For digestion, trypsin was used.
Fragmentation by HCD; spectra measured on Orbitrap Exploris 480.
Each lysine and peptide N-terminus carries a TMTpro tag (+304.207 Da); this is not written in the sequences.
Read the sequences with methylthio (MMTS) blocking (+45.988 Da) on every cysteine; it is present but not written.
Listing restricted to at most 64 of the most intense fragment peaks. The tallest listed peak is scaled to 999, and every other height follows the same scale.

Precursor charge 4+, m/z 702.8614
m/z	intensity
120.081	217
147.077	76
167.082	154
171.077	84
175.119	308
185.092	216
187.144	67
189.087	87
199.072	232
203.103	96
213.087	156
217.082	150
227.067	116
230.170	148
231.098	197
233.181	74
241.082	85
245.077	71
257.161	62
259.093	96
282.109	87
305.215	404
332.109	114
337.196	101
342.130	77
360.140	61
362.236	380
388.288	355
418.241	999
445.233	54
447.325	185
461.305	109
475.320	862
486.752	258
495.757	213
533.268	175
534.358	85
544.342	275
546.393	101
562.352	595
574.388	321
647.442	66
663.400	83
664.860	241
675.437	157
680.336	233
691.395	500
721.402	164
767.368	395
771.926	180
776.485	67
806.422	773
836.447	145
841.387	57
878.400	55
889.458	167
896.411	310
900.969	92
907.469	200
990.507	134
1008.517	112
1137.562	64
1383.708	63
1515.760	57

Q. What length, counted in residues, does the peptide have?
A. Its length is 20 residues.

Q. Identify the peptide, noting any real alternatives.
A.
1. GLSEDTTEETLKESFDGSVR [almost certain, 99%]

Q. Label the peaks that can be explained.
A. 418.241 y4; 475.320 b2; 806.422 b5; 562.352 b3; 691.395 b4; 305.215 whole tag; 767.368 y7; 362.236 b1; 896.411 y8; 175.119 y1; 544.342 b3-H2O; 664.860 y9(2+); 680.336 y6; 199.072 internal-SE-H2O; 120.081 imm(F); 185.092 internal-TT-H2O; 907.469 b6; 231.098 internal-TE; 447.325 a2; 771.926 y11(2+); 533.268 y5; 889.458 b6-H2O; 721.402 y10(2+); 675.437 internal-LKE; 213.087 internal-TE-H2O; 217.082 internal-SE; 836.447 y12(2+); 990.507 b7-H2O; 227.067 internal-ED-H2O; 332.109 internal-SED; 1008.517 b7; 546.393 internal-LK; 203.103 internal-TT; 259.093 internal-EE; 900.969 y13(2+); 189.087 internal-SE-CO; 241.082 internal-EE-H2O; 534.358 a3; 663.400 a4; 342.130 internal-TEE-H2O; 245.077 internal-ED; 776.485 internal-ETLK; 647.442 internal-TLK; 1137.562 b8; 257.161 y2-NH3; 360.140 internal-TEE; 878.400 y8-H2O